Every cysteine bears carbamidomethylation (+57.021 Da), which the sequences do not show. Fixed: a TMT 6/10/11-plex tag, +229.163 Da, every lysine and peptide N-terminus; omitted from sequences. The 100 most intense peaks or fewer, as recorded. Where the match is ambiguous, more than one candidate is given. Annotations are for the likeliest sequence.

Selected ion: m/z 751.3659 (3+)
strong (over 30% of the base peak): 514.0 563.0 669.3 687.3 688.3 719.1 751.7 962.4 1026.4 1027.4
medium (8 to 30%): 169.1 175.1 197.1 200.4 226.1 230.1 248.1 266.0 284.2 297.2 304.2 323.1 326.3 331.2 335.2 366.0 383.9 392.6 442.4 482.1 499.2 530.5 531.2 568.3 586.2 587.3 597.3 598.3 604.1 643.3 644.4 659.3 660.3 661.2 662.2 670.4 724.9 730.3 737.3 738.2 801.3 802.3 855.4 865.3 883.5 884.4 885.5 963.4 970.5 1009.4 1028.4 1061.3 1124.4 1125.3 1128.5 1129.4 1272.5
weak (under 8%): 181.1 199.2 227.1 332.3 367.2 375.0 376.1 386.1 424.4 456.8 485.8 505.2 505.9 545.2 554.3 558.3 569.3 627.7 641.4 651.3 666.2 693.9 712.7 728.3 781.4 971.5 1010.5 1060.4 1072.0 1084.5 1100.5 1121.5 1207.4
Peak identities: 175.1 y1, 304.2 y2, 331.2 b1 or y5^2+, 499.2 b3, 558.3 a4, 563.0 y9^2+, 568.3 b4-18, 586.2 b4, 587.3 b4 isotope, 661.2 y5, 662.2 y5 isotope, 669.3 b5-18, 670.4 b5-18 isotope, 687.3 b5, 688.3 b5 isotope, 712.7 b13^2+, 719.1 precursor-98^3+, 730.3 y6-98, 801.3 y7-98, 802.3 y7-98 isotope, 883.5 b7, 884.4 b7 isotope, 970.5 b8, 1026.4 y9-98, 1027.4 y8 or b9, 1124.4 y9, 1125.3 y9 isotope, 1128.5 b10
Best candidate: TPASTPVSGTPQAS[Phospho]PM[Oxidation]IER (almost certain, 99%)
Molecular formula: C89[13C]4H156N24[15N]O35PS
Calculated mass: 2251.0759 Da
Bond coverage: 10 of 18
From protein: BAR/IMD domain-containing adapter protein 2-like 1 (BAIAP2L1, Q9UHR4)
Residues: 248-266
Residues whose order the peaks leave open: T1-A3, P6-V7, G9-T10, P11-A13, P15-I17

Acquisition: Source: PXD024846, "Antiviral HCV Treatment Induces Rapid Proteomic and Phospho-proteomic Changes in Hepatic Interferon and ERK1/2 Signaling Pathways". Sampled organism(s): Homo sapiens. MS used: Orbitrap Fusion. Fragment m/z values are accurate only to about 0.5.